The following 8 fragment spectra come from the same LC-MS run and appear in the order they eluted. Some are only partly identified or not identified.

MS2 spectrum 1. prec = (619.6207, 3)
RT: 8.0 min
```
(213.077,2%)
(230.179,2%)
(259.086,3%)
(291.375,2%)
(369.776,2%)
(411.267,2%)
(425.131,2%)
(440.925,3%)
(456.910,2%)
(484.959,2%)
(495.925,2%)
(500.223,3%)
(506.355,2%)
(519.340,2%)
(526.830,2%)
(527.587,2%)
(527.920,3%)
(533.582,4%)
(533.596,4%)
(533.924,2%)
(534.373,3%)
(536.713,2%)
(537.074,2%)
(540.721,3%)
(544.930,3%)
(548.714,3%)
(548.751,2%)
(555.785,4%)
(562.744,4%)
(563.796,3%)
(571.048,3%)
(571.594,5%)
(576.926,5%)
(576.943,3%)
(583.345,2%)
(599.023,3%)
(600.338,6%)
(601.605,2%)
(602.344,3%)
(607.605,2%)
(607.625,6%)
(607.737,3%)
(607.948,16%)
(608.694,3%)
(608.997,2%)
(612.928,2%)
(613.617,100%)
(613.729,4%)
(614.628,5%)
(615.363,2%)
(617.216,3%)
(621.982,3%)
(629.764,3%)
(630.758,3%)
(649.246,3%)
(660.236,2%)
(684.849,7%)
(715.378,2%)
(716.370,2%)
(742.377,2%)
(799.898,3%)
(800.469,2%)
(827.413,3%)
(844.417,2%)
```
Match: EEDNN(deam)KPGKEDGNKPGK 35%; else EEDN(deam)NKPGKEDGNKPGK 30%; else none of these 35%
What each peak is (first sequence): 600.338 y6, 715.378 y7 +D, 844.417 y8 +E, 563.796 y11^2 +PGK, 742.377 y14^2 +NN(deam)K, 799.898 y15^2 +D, 533.596 y15^3, 562.744 b10-H2O^2, 613.617 parent-H2O^3

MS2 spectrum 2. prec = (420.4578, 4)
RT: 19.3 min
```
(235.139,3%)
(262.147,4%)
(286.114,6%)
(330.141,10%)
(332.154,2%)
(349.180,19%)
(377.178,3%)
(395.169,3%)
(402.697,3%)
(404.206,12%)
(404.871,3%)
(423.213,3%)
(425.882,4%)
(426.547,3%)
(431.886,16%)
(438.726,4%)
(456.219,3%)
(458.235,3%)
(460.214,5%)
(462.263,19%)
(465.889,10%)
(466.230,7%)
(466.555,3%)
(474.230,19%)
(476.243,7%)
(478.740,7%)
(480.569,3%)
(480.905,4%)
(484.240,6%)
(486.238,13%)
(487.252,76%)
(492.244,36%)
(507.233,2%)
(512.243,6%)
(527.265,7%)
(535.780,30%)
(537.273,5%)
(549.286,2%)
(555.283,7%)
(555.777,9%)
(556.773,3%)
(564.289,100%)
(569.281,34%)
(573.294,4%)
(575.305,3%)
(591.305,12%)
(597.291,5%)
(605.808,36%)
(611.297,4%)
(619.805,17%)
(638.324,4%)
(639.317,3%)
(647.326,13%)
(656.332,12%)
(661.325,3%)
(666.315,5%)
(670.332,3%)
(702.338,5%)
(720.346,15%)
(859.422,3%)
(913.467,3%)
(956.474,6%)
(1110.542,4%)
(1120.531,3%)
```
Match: (cam)-VYTMGPPREELSSR 75%; else none of these 25%
What each peak is: 262.147 y2 +SR, 349.180 y3 +S, 462.263 y4 +L, 591.305 y5 +E, 720.346 y6 +E, 438.726 y7^2 +R, 487.252 y8^2 +P, 535.780 y9^2 +P, 564.289 y10^2 +G, 332.154 y3-NH3, 573.294 y5-H2O, 702.338 y6-H2O, 859.422 y7-NH3, 956.474 y8-NH3, 478.740 y8-NH3^2, 527.265 y9-NH3^2, 1110.542 y10-NH3, 555.283 y10-H2O^2, 555.777 y10-NH3^2, 512.243 int. PREE

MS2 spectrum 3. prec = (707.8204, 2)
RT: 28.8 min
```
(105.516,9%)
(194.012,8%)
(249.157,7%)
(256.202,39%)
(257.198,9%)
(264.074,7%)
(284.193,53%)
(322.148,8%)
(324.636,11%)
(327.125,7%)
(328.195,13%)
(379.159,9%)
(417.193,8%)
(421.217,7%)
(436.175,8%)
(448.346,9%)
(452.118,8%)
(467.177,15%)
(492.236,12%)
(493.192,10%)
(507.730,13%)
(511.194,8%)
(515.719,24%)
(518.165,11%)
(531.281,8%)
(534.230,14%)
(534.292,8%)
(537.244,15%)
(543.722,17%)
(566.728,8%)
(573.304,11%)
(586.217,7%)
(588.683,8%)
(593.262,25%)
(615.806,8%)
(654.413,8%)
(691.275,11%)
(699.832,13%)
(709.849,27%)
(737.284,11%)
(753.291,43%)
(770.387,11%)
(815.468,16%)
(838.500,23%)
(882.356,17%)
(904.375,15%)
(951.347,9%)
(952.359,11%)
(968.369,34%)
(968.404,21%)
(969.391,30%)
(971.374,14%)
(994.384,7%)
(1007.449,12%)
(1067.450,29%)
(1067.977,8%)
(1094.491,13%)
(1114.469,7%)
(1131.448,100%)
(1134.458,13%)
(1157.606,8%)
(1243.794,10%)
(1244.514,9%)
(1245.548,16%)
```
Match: (cam)-ILYSQC(cam)GDVM(ox)R 70%; else none of these 30%
What each peak is: 322.148 y2 +M(ox)R, 421.217 y3 +V, 593.262 y5 +GD, 753.291 y6 +C(cam), 968.404 y8 +SQ, 1131.448 y9 +Y, 1244.514 y10 +L, 284.193 b2 +(cam)-IL, 534.292 b4 +YS, 951.347 y8-NH3, 1067.450 y9-CH4SO, 256.202 a2, 379.159 int. YSQ, 492.236 int. LYSQ

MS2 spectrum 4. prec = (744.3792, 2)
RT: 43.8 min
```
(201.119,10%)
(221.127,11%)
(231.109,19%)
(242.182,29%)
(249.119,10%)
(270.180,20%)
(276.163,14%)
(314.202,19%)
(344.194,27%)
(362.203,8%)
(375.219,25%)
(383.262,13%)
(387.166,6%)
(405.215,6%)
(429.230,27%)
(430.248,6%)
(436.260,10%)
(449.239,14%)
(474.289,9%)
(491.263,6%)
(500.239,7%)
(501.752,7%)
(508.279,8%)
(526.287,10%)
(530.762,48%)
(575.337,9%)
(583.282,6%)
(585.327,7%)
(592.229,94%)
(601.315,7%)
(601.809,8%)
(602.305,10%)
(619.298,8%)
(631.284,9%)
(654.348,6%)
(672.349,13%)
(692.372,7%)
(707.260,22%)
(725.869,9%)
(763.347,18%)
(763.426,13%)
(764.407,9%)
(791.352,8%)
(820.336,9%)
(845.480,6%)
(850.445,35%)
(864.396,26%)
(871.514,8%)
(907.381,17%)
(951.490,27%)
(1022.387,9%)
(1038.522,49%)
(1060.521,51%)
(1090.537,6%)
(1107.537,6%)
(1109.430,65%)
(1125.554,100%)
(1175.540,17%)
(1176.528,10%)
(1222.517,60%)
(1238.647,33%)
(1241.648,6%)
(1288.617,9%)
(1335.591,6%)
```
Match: YVSSVTSRTGSSGAK isolated at M+1 35%; else none of these 65%
What each peak is: 362.203 y4, 449.239 y5 +S, 850.445 y9, 951.490 y10 +T, 491.263 b9^2, 1038.522 b10 +G, 1125.554 b11 +S, 344.194 y4-H2O, 619.298 b6-H2O, 1107.537 b11-H2O

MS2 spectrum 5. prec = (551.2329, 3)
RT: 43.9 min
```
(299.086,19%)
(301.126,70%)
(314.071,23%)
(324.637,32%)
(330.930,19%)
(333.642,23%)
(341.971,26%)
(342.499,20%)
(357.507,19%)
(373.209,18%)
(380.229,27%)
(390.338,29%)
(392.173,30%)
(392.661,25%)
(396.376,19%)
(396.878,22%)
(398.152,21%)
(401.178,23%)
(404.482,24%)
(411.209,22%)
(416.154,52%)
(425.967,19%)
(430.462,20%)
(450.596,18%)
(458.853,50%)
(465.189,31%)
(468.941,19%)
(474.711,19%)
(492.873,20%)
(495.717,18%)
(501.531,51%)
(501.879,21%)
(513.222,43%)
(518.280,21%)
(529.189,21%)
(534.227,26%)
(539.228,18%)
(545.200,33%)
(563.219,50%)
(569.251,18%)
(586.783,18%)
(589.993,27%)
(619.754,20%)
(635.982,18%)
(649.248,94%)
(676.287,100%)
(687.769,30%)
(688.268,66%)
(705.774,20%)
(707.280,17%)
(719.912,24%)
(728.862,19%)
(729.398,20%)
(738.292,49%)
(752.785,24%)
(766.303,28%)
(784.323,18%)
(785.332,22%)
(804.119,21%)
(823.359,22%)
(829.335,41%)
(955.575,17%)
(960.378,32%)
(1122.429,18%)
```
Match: QLH(cam)DDYFYHDEL 30%; else QLHD(cam)DYFYHDEL 5%; else none of these 65%
What each peak is (first sequence): 513.222 y4, 676.287 y5 +Y, 823.359 y6 +F, 705.774 y10^2, 333.642 b5^2, 829.335 b6 +Y, 534.227 b4-NH3, 649.248 b5-NH3, 324.637 b5-H2O^2, 1122.429 b8-NH3, 687.769 b10-NH3^2, 416.154 int. YHD, 563.219 int. FYHD

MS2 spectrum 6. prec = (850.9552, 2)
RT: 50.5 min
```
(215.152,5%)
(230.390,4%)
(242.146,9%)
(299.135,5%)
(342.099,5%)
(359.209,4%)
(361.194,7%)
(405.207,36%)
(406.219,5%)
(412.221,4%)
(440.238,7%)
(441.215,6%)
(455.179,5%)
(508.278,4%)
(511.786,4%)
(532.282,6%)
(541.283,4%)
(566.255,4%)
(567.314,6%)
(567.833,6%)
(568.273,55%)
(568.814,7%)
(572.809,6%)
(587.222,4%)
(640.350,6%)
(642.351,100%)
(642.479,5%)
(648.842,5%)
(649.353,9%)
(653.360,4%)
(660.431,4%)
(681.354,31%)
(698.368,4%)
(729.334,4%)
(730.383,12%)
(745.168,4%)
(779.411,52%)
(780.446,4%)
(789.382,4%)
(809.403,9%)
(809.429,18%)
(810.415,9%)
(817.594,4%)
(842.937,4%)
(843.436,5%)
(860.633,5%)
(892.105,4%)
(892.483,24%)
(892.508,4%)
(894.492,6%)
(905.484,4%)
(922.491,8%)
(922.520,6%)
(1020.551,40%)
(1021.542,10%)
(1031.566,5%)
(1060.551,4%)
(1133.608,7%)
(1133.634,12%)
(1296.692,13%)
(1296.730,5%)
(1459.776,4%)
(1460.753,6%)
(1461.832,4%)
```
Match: (cam)-ALYYLQIHPQELR 75%; else none of these 25%
What each peak is: 642.351 y5, 779.411 y6 +H, 892.508 y7 +I, 1020.551 y8 +Q, 1133.634 y9 +L, 567.314 y9^2, 1296.692 y10 +Y, 648.842 y10^2, 1459.776 y11 +Y, 730.383 y11^2, 242.146 b2 +(cam)-AL, 405.207 b3 +Y, 568.273 b4 +Y, 681.354 b5 +L, 809.429 b6 +Q, 922.491 b7 +I, 640.350 y10-NH3^2, 905.484 b7-NH3, 653.360 a5

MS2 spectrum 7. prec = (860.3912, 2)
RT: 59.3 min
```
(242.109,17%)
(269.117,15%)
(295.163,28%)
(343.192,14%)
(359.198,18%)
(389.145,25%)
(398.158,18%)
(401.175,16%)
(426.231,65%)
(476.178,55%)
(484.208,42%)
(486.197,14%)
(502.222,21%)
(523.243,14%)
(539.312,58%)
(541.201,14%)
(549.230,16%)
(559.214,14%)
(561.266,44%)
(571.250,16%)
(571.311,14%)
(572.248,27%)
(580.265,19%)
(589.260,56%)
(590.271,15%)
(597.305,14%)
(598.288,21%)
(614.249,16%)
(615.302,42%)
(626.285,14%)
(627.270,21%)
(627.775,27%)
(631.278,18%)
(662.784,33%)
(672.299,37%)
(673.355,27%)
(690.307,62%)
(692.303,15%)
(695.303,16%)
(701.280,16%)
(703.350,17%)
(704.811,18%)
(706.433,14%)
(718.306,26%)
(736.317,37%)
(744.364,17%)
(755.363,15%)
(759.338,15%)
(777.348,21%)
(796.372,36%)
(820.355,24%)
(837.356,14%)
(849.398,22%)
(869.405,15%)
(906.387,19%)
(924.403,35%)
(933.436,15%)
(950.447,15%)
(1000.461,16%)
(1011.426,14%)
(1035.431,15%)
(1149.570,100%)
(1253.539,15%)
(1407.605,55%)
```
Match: LC(cam)DSLTSFSQNATLY 99%
Formula: C74H114N18O27S; Mass error: -8.3 ppm
What each peak is: 295.163 y2 +LY, 796.372 y7, 389.145 b3 +LC(cam)D, 476.178 b4 +S, 589.260 b5 +L, 690.307 b6 +T, 777.348 b7 +S, 924.403 b8 +F, 1011.426 b9 +S, 1253.539 b11 +QN, 571.250 b5-H2O, 672.299 b6-H2O, 759.338 b7-H2O, 906.387 b8-H2O, 1407.605 b13-H2O, 561.266 a5, 401.175 int. SQNA

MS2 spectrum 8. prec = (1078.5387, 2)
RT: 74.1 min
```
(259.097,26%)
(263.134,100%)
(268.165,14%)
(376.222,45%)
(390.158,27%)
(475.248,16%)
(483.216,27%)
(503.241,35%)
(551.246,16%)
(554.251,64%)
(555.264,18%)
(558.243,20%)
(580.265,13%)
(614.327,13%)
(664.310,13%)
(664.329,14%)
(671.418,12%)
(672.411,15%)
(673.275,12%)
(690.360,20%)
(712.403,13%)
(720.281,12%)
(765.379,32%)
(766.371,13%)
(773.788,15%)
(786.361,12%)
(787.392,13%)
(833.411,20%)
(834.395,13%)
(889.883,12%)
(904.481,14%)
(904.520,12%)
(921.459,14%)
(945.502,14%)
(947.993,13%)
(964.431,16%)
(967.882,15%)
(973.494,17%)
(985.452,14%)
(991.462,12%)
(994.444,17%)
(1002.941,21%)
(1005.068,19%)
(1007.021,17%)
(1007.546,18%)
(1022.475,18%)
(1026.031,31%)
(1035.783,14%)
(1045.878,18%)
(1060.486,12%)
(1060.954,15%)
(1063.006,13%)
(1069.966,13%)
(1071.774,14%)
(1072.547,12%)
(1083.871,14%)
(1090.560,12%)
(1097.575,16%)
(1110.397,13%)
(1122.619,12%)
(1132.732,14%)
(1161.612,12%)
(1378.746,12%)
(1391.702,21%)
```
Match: SAASYALGSISVGNLPEYLPF 75%; else none of these 25%
What each peak is: 263.134 y2 +PF, 376.222 y3 +L, 765.379 y6 +PEY, 551.246 b6, 664.329 b7 +L, 921.459 b10 +GSI, 1391.702 b15

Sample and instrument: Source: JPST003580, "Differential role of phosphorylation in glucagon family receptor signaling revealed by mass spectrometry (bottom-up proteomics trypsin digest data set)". The sample was taken from Homo sapiens. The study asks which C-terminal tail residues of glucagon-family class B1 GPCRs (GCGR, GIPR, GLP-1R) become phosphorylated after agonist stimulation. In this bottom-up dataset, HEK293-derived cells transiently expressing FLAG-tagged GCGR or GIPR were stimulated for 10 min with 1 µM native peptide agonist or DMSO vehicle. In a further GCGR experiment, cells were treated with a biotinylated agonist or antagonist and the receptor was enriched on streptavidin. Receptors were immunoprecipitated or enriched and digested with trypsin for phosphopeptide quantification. Recorded for this sample: strain: FreeStyle 293-F; material: cells; treatment: GIP (1-42); dose: 1 µM; time: 10 min. Protease used: trypsin.